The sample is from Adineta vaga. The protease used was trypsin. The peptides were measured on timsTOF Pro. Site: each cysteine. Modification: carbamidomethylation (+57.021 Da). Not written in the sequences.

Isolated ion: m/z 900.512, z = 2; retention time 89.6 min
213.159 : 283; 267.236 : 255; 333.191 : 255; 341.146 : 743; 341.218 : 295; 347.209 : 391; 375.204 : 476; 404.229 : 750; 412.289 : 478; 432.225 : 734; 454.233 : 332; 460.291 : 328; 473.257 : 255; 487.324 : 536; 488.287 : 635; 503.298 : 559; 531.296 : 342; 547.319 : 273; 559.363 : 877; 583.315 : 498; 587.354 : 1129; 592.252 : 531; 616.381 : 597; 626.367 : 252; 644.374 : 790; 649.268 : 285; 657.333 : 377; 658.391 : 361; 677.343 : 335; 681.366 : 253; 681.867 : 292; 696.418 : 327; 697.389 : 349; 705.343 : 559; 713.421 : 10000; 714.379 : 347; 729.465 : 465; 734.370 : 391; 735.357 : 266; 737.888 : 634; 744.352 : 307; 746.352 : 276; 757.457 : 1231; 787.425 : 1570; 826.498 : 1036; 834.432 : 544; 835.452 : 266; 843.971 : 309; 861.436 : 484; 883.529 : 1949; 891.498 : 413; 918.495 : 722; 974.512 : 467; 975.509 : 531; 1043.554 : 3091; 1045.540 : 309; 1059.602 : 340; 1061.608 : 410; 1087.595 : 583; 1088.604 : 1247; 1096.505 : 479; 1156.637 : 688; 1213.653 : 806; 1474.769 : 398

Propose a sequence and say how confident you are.
LLVGGFGLCGIPENLIK (0.99)

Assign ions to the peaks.
y4+	487.32
y6+	713.42
y7+	826.50
y8+	883.53
y9+	1043.55
y10+	1156.64
y11+	1213.65
y14+	1474.77
y14++	737.89
y15++	787.43
y16++	843.97
b6+	587.35
b7+	644.37
b8+	757.46
b10+	974.51
b11+	1087.60
y16-NH3++	835.45
b7-H2O+	626.37
a6+	559.36
a7+	616.38
a8+	729.47
a11+	1059.60
parent-H2O++	891.50
internal LV	213.16
internal PEN	341.15
internal NLI	341.22
internal GFGL	375.20
b10+ M+1	975.51

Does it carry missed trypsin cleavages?
No site was missed.